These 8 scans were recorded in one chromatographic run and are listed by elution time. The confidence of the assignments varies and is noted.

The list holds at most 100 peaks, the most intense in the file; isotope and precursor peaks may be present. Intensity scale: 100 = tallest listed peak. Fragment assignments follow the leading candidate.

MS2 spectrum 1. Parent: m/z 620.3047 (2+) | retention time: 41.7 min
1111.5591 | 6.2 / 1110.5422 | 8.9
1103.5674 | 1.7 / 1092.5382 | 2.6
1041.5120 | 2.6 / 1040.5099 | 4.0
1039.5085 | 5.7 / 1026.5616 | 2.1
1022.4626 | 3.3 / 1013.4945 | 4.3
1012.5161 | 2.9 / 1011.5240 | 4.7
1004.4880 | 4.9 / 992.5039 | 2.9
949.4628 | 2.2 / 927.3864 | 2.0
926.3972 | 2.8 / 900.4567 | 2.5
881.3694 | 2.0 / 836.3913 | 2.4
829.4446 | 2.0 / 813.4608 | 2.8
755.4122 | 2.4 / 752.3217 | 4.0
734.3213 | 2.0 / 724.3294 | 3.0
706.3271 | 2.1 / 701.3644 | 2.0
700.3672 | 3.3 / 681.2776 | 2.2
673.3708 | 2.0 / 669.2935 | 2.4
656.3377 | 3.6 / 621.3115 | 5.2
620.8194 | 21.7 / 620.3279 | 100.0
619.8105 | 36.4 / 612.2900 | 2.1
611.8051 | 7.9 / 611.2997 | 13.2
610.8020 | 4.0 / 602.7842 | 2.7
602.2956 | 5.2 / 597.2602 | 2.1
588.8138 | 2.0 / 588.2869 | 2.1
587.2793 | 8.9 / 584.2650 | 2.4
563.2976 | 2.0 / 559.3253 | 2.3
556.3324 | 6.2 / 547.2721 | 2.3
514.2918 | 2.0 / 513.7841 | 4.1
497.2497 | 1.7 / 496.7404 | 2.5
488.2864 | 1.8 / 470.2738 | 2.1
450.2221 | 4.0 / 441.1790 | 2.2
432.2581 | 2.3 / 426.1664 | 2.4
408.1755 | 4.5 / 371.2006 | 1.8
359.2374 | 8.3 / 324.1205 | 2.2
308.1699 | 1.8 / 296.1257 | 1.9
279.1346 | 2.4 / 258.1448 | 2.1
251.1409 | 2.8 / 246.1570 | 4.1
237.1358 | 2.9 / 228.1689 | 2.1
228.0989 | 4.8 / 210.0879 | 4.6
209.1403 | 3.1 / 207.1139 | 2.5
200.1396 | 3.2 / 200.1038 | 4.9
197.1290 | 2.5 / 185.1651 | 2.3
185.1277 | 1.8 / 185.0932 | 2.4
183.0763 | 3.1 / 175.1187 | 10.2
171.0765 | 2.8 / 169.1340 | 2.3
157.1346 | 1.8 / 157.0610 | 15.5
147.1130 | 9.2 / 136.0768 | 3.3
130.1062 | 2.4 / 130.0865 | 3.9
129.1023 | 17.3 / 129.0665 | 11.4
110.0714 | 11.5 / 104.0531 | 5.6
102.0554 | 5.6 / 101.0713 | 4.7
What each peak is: immonium E (102.0554), y1 (175.1187), b2 (200.1396), y2 (246.1570), y3 (359.2374), b8 2+ (441.1790), y4-H2O (470.2738), y4 (488.2864), y5 (559.3253), precursor-H2O 2+ (611.2997), precursor-H2O 2+ 13C (611.8051), y6-NH3 (656.3377), y6 (673.3708), b6 (681.2776), a7 (724.3294), b7-H2O (734.3213), b7 (752.3217), b8 (881.3694), y8 (927.3864), y9-H2O (1022.4626)
Best match: AKLDDNAELAR, carrying an aluminium ion in place of three protons (+23.958 Da) at an undetermined site
ID confidence: 90%
Alternatives: none

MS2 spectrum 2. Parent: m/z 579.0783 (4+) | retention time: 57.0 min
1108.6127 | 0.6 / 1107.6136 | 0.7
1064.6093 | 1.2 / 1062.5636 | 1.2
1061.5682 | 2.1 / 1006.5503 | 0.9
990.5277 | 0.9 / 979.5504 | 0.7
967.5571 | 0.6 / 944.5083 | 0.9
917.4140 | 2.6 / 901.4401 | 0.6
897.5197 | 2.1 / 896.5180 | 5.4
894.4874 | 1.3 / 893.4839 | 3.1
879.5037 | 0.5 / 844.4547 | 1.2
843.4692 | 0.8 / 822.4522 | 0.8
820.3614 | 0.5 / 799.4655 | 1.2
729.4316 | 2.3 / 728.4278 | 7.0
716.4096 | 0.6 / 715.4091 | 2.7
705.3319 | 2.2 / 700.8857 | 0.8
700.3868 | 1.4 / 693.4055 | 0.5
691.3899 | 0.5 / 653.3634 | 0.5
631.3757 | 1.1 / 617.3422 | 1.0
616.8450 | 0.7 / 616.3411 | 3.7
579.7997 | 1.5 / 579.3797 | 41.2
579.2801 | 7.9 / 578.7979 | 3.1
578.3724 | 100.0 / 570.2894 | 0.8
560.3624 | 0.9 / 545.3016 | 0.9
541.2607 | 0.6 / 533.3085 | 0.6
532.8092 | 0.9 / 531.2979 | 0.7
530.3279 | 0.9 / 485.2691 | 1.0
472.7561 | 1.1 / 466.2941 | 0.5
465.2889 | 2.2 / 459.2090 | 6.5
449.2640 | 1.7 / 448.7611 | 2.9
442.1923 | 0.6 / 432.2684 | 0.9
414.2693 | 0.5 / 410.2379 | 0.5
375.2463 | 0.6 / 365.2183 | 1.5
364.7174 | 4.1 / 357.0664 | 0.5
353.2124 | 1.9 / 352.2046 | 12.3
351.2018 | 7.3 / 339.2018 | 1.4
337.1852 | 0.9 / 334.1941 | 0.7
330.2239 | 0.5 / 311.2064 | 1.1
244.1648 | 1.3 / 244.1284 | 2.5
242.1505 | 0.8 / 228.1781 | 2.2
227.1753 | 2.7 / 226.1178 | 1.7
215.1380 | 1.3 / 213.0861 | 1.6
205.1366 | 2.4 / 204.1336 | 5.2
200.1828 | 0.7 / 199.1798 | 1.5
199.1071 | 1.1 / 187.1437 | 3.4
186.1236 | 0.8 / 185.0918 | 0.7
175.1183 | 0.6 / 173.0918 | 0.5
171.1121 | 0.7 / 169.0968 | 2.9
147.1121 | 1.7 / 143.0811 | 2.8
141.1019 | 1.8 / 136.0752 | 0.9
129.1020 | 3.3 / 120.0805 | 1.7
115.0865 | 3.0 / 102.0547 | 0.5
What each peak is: immonium E (102.0547), a2 (115.0865), y1-H2O (129.1020), b2 (143.0811), y1 (147.1121), b3-H2O (226.1178), b3 (244.1284), y2 (244.1648), internal-PAPA (337.1852), b4-H2O (339.2018), y7 2+ (364.7174), y7 2+ 13C (365.2183), b5-H2O (410.2379), y9 2+ (448.7611), y9 2+ 13C (449.2640), internal-PTSAK (485.2691), y5 (530.3279), y11 2+ (532.8092), y11 2+ 13C (533.3085), b13-H2O 2+ (616.3411), b13-H2O 2+ 13C (616.8450), b13-H2O 2+ 13C2 (617.3422), y6 (631.3757), b15-H2O 2+ (700.3868), b15-H2O 2+ 13C (700.8857), y7 (728.4278), y7 13C (729.4316), y8 (799.4655), y9 (896.5180), y9 13C (897.5197), y10 (967.5571), y11 (1064.6093)
Best match: AATIAEAVRPTPAPAPAPTSAKPK
ID confidence: 99%
Alternatives: none

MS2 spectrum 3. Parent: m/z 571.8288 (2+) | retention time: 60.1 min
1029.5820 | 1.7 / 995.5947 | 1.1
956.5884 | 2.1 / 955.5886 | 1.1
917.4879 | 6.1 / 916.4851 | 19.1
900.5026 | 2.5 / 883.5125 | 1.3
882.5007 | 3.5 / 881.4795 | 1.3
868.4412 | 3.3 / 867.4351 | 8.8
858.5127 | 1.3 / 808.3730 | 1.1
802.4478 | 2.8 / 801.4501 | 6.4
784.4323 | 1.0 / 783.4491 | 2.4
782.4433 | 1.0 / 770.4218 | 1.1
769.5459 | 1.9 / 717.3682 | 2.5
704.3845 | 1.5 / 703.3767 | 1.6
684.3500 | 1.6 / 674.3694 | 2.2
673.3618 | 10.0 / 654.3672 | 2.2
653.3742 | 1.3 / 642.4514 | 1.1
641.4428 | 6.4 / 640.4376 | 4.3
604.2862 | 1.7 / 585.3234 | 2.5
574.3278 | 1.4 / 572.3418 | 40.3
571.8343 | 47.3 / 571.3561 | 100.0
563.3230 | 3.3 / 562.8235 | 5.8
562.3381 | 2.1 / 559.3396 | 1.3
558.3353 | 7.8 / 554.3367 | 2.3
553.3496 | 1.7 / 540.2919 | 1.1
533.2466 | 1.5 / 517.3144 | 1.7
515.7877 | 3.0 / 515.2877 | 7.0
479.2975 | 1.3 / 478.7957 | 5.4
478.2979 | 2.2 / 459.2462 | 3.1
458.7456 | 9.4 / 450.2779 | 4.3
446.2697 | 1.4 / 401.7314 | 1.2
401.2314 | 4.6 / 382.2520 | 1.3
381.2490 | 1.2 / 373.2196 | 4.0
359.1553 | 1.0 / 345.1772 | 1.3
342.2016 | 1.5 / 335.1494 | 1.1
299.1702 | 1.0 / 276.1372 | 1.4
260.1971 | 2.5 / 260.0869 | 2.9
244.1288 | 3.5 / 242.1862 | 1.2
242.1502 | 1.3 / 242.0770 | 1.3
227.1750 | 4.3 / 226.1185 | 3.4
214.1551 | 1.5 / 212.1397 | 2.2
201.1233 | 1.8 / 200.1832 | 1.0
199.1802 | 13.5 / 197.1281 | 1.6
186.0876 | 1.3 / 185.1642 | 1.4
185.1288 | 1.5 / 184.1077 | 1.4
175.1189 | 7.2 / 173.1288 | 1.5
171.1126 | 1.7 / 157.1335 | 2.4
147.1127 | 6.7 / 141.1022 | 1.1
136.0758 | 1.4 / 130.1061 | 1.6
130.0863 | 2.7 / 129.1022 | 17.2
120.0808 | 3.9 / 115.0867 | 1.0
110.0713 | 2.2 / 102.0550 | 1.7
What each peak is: y1 (175.1189), a2 (199.1802), a2 13C (200.1832), b2 (227.1750), b3 (342.2016), internal-DKD (359.1553), y3 (373.2196), y7 2+ (401.2314), y7 2+ 13C (401.7314), y8 2+ (458.7456), y8 2+ 13C (459.2462), y9 2+ (515.2877), y9 2+ 13C (515.7877), y5 (558.3353), y5 13C (559.3396), precursor-H2O 2+ (562.8235), precursor-H2O 2+ 13C (563.3230), b5 (585.3234), y6 (673.3618), y6 13C (674.3694), y7-H2O (783.4491), y7-NH3 (784.4323), y7 (801.4501), y7 13C (802.4478), y8 (916.4851), y8 13C (917.4879)
Best match: IIDKDGKPTR
ID confidence: 99%
Alternatives: none

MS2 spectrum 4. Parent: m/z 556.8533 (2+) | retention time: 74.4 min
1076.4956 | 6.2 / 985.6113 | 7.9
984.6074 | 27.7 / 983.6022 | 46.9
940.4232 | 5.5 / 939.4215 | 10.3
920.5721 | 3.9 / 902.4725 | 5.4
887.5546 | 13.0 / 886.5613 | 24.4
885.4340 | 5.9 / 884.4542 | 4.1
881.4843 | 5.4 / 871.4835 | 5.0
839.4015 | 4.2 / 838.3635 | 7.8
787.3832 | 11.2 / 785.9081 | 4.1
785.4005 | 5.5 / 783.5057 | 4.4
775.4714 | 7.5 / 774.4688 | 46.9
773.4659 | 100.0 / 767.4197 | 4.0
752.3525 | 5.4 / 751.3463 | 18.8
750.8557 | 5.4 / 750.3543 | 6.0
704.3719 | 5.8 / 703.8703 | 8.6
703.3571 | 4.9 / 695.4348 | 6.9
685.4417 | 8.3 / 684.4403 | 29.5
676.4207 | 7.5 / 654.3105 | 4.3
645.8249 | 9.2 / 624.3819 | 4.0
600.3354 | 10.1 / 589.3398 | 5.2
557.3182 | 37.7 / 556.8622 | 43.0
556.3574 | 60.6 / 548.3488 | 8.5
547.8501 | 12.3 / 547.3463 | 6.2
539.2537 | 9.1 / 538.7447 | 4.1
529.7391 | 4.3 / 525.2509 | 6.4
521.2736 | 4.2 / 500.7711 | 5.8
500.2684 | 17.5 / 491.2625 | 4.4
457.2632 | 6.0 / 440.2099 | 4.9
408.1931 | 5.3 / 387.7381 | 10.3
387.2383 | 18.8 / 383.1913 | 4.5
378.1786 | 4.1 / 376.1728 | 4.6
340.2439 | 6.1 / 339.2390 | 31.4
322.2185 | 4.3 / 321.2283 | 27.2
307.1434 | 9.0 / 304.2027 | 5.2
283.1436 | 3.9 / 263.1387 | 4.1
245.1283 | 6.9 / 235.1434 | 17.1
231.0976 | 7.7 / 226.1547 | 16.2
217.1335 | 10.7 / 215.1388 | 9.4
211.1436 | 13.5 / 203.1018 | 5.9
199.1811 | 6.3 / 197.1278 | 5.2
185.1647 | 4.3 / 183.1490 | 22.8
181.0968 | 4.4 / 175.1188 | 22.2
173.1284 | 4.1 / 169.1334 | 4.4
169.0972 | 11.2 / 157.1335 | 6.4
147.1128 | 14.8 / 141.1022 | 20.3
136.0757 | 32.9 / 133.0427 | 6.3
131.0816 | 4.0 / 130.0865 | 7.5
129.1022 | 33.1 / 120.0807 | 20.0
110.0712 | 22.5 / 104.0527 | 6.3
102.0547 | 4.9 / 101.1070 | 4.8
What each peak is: a1 (101.1070), immonium F (120.0807), y1 (175.1188), b2 (226.1547), b3-H2O (321.2283), b3 (339.2390), b3 13C (340.2439), y7 2+ (387.2383), y7 2+ 13C (387.7381), precursor-H2O 2+ (547.3463), precursor-H2O 2+ 13C (547.8501), precursor-H2O 2+ 13C2 (548.3488), y6 (676.4207), y7 (773.4659), y7 13C (774.4688), y7 13C2 (775.4714), y9 (983.6022), y9 13C (984.6074), y9 13C2 (985.6113)
Best match: KPLPGFILAR as its M+1 isotope
ID confidence: 99%
Alternatives: none

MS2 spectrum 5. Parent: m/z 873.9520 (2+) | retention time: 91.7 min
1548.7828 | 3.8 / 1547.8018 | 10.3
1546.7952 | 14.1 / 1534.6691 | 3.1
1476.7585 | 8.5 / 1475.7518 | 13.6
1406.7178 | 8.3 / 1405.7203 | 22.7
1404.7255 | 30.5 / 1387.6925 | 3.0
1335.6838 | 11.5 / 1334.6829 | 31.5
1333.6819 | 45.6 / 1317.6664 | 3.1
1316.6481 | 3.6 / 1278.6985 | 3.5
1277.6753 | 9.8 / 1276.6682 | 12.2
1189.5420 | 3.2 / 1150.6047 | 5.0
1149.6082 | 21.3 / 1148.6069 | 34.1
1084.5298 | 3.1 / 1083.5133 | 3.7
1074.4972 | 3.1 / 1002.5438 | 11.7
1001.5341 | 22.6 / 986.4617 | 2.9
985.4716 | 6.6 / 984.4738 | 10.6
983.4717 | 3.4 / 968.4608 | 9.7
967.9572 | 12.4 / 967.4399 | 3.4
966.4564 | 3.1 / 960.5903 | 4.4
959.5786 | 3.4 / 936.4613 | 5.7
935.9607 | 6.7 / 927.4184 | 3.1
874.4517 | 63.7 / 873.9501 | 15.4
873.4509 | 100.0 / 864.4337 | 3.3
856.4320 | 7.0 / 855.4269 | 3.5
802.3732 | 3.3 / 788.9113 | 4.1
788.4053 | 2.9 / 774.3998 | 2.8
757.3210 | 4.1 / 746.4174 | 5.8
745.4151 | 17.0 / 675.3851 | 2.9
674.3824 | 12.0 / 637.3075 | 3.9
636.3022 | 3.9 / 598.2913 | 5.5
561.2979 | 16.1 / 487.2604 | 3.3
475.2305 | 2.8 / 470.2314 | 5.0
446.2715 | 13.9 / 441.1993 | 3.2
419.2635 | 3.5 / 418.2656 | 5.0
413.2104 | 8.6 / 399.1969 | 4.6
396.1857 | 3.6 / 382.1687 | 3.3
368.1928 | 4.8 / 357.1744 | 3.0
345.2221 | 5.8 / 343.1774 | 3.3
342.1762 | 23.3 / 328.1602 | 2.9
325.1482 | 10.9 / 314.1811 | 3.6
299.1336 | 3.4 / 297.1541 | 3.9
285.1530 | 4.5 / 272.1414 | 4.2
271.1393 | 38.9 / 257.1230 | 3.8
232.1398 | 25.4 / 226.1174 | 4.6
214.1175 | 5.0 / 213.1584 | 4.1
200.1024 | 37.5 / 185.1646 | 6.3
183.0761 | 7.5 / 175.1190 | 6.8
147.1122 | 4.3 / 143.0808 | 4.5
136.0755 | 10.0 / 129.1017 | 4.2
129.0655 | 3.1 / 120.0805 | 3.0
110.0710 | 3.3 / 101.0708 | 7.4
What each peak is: immonium Q (101.0708), immonium F (120.0805), internal-AG (129.0655), internal-AA (143.0808), y1 (175.1190), b2-NH3 (183.0761), b2 (200.1024), internal-AAA (214.1175), y2 (232.1398), internal-QQ (257.1230), b3 (271.1393), b3 13C (272.1414), a4 (314.1811), b4-NH3 (325.1482), internal-QQA (328.1602), b4 (342.1762), b4 13C (343.1774), y3 (345.2221), b5-NH3 (396.1857), b5 (413.2104), y4 (446.2715), b6 (470.2314), internal-FQQA (475.2305), y5 (561.2979), b7 (598.2913), y6 (674.3824), y6 13C (675.3851), y7 (745.4151), y7 13C (746.4174), precursor-H2O 2+ (864.4337), precursor 2+ (873.4509), precursor 2+ 13C (873.9501), b10-H2O (983.4717), b10-H2O 13C (984.4738), b10-H2O 13C2 (985.4716), y9 (1001.5341), y9 13C (1002.5438), y10 (1148.6069), y10 13C (1149.6082), y10 13C2 (1150.6047), y11 (1276.6682), y11 13C (1277.6753), y12-NH3 (1316.6481), y12 (1333.6819), y12 13C (1334.6829), y12 13C2 (1335.6838), y13-NH3 (1387.6925), y13 (1404.7255), y13 13C (1405.7203), y13 13C2 (1406.7178), y14 (1475.7518), y14 13C (1476.7585), y15 (1546.7952), y15 13C (1547.8018)
Best match: AQAAAGQFQQALDTIGR as its M+1 isotope
ID confidence: 99%
Alternatives: none

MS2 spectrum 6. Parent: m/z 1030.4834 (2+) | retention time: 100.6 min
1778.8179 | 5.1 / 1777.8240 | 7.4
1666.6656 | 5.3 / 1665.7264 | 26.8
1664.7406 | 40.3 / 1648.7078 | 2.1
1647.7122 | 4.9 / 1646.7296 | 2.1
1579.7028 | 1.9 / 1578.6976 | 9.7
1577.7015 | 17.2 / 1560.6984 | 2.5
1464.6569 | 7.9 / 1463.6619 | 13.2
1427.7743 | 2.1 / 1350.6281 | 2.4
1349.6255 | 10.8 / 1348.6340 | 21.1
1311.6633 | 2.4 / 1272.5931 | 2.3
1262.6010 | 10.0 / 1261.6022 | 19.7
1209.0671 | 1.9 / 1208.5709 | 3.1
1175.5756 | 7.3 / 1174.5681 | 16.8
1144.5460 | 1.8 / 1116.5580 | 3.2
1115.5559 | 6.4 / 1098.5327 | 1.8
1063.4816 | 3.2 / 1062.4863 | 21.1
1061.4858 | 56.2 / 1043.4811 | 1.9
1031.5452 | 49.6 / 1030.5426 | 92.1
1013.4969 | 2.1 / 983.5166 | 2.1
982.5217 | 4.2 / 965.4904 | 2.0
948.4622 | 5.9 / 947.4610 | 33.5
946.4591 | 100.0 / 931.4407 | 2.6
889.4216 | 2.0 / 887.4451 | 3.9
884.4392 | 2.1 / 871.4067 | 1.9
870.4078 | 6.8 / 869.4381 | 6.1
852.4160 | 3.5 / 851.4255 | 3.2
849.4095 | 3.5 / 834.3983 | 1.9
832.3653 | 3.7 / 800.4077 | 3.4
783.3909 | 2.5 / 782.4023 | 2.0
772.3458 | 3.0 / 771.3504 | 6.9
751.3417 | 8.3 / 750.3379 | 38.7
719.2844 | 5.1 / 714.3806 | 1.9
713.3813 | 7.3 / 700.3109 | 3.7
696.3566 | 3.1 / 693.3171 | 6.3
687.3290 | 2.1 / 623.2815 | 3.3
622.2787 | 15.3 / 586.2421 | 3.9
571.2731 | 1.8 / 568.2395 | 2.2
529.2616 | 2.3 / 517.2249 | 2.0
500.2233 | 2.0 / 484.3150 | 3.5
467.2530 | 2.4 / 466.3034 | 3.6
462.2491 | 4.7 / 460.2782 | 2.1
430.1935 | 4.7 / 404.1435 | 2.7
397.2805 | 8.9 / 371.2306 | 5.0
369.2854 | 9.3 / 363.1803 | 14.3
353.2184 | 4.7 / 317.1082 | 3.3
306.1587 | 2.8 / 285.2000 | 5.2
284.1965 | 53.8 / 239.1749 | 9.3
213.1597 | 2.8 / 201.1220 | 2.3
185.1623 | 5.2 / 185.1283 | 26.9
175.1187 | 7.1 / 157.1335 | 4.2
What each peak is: none made
Best match: no reliable match

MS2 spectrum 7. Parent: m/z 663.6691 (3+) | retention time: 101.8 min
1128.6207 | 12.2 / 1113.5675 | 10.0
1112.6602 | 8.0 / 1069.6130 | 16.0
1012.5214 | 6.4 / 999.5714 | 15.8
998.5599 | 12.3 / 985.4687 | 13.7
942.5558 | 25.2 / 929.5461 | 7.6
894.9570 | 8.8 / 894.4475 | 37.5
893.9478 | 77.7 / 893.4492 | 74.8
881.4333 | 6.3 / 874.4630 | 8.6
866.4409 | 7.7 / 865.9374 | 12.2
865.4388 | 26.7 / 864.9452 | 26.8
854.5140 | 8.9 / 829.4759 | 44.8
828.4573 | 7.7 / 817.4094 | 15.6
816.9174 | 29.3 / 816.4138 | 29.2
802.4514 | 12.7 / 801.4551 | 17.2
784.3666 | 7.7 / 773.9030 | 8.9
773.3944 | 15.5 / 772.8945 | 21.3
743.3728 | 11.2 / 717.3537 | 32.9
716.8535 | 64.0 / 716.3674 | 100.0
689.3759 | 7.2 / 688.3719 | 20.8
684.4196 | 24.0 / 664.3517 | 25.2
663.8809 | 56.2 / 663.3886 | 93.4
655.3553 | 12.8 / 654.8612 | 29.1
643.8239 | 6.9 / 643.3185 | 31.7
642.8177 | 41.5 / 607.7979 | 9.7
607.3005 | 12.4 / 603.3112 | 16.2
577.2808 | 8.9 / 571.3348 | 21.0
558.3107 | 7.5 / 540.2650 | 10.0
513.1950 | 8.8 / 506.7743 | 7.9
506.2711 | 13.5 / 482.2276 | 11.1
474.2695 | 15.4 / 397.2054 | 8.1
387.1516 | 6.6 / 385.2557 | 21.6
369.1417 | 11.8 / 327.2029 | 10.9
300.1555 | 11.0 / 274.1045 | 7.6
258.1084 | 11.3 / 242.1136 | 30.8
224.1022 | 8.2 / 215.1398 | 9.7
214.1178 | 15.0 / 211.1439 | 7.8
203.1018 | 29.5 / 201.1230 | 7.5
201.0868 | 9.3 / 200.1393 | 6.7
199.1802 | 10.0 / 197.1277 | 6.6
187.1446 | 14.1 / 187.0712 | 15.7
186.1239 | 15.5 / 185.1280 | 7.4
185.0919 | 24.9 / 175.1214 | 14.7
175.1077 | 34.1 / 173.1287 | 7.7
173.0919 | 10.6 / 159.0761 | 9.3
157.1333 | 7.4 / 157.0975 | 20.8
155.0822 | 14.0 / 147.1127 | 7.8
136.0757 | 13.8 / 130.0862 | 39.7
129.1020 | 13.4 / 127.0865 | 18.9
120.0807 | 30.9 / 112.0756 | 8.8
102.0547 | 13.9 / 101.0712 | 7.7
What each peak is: immonium E (102.0547), immonium F (120.0807), immonium Y (136.0757), a2 (175.1077), y1 (175.1214), b2-H2O (185.0919), b2 (203.1018), b3-H2O (242.1136), internal-ASD (274.1045), internal-EAV (300.1555), y8 2+ (506.2711), y8 2+ 13C (506.7743), internal-SDYF (513.1950), internal-PSLFAS (603.3112), y10 2+ (607.3005), y10 2+ 13C (607.7979), y11 2+ (642.8177), y11 2+ 13C (643.3185), y11 2+ 13C2 (643.8239), y13 2+ (772.8945), y13 2+ 13C (773.3944), y13 2+ 13C2 (773.9030), y14 2+ (816.4138), y14 2+ 13C (816.9174), y15 2+ (864.9452), y16 2+ (893.4492), y16 2+ 13C (893.9478), y16 2+ 13C2 (894.4475), y16 2+ 13C3 (894.9570)
Best match: TTGPSLFASDYFAEAVRR as its M+1 isotope
ID confidence: 99%
Alternatives: none

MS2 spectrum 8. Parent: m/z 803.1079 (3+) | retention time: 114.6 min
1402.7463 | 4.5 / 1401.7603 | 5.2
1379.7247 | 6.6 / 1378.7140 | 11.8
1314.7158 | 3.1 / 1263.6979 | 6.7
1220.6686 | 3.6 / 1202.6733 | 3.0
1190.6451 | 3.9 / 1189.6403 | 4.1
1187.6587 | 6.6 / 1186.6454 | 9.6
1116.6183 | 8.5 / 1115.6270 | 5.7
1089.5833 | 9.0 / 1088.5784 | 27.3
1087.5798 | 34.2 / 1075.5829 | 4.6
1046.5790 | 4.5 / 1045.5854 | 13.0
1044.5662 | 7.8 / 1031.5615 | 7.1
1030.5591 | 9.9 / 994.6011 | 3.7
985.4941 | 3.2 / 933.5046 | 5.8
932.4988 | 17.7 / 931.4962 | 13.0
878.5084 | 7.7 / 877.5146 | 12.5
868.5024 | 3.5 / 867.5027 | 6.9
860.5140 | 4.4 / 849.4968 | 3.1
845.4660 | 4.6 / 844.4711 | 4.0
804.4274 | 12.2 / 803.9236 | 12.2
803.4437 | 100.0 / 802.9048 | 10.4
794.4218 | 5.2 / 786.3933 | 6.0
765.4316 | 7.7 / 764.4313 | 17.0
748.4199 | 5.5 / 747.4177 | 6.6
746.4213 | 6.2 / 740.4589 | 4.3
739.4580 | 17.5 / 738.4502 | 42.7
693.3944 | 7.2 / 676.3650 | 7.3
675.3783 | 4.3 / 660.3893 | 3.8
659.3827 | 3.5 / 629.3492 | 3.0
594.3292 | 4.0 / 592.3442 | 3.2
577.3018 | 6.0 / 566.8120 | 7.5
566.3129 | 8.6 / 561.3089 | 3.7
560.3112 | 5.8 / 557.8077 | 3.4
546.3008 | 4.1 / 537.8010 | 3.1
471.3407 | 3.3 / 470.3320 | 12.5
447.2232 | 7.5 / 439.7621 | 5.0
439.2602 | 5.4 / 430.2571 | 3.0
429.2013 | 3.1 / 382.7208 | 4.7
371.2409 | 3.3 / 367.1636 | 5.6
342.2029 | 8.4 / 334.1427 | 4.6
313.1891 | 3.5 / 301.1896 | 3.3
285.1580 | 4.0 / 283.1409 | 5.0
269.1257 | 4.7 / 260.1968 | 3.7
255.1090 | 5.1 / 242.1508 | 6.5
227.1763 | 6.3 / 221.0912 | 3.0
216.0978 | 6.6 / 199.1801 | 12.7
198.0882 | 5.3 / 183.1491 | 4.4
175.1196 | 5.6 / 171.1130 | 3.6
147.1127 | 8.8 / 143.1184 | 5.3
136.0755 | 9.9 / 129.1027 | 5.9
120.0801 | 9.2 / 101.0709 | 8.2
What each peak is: a1 (101.0709), y1-H2O (129.1027), immonium Y (136.0755), internal-VA-CO (143.1184), y1 (147.1127), internal-VA (171.1130), internal-QS-H2O (198.0882), internal-IL-CO (199.1801), internal-QS (216.0978), internal-GY (221.0912), internal-IL (227.1763), internal-IQ (242.1508), y2 (260.1968), internal-PGN (269.1257), internal-GAVG (285.1580), internal-AIQ (313.1891), b4-NH3 (367.1636), y4 (470.3320), b6-NH3 (577.3018), internal-PGNPIL (592.3442), b6 (594.3292), y12 2+ (629.3492), b7-H2O (675.3783), b7-NH3 (676.3650), b7 (693.3944), y7 (738.4502), y7 13C (739.4580), y7 13C2 (740.4589), b8-H2O (746.4213), b8-NH3 (747.4177), b8-NH3 13C (748.4199), b8 (764.4313), b8 13C (765.4316), y8-H2O (849.4968), y8 (867.5027), y8 13C (868.5024), b9 (877.5146), y9 (1030.5591), y9 13C (1031.5615), b11-NH3 (1075.5829), y10 (1087.5798), y10 13C (1088.5784), y10 13C2 (1089.5833), y11 (1186.6454), y11 13C (1187.6587), b13-H2O (1202.6733), b13 (1220.6686), y13 (1314.7158), y14 (1401.7603)
Best match: QPASPIVAIQSGAVGYEPGNPILK as its M+1 isotope
ID confidence: 99%
Alternatives: none

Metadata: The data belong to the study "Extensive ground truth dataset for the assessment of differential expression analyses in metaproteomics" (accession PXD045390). Protease for the digest: trypsin. Fragmentation was carried out by HCD, with Orbitrap Exploris 480 as the instrument.